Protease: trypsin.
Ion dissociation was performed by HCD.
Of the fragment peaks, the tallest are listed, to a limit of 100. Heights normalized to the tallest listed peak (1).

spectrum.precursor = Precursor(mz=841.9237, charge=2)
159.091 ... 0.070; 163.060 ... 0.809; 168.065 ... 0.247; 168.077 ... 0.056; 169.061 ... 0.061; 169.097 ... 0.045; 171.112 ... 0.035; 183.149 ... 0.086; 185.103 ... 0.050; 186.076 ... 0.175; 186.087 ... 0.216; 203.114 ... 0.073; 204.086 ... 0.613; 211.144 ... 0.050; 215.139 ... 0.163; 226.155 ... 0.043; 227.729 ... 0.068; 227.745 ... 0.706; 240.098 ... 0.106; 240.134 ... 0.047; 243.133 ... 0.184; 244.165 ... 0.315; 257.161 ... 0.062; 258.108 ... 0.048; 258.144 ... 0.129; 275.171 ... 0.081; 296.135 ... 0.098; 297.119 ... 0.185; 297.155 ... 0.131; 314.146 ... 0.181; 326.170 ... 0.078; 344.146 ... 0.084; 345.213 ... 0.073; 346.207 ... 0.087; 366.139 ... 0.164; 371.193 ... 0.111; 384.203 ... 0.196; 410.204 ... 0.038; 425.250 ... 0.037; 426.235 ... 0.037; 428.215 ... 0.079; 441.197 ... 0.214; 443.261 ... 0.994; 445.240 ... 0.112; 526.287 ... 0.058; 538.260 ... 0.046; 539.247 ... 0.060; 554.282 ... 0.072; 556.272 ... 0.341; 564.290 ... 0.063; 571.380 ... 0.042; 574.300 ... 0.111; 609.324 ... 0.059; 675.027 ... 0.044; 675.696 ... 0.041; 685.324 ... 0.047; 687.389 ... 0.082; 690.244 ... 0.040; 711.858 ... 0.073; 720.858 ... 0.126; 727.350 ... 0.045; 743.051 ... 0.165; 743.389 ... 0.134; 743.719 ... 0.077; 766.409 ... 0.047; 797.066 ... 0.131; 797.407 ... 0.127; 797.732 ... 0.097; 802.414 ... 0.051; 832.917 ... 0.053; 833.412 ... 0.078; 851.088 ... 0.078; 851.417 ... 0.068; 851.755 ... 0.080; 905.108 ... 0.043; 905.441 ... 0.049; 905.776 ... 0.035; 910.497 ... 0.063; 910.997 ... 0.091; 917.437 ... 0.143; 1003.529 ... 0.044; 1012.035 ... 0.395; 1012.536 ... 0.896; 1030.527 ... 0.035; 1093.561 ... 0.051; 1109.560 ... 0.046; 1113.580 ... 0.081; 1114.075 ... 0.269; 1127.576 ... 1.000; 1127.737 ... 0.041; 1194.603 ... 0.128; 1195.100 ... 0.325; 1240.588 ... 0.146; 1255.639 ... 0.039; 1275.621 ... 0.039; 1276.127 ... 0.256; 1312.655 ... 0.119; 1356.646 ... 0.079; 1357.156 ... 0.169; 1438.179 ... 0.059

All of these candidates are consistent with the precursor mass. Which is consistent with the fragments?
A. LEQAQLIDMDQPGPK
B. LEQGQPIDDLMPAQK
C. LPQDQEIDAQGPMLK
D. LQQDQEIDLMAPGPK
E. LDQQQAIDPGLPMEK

Choose B, LEQGQPIDDLMPAQK. Per candidate, the matched b and y ions number 6 for A, 20 for B, 1 for C, 1 for D and 1 for E.

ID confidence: near certain, 99%
Identified fragments:
  1127.576 y10
  443.261 y4
  556.272 b5
  441.197 int PIDD
  243.133 b2
  314.146 int QGQ
  215.139 a2
  1240.588 b11
  917.437 y8
  297.155 int PAQ
  258.144 y2-NH3
  720.858 y13++
  1312.655 y12
  574.300 y5
  371.193 b3
  346.207 y3
  344.146 int IDD
  687.389 y6
  275.171 y2
  428.215 b4
  833.412 prec-NH3++
  326.170 int PID
  711.858 y13-H2O++
  554.282 int PIDDL
  564.290 y10++
  257.161 y2-H2O
  539.247 b5-NH3
  832.917 prec-H2O++
  802.414 y7
  766.409 b7
  685.324 int PIDDLM
  538.260 b5-H2O
  1109.560 b10
  1255.639 y11
  410.204 b4-H2O
  425.250 y4-H2O
  426.235 y4-NH3
  1030.527 y9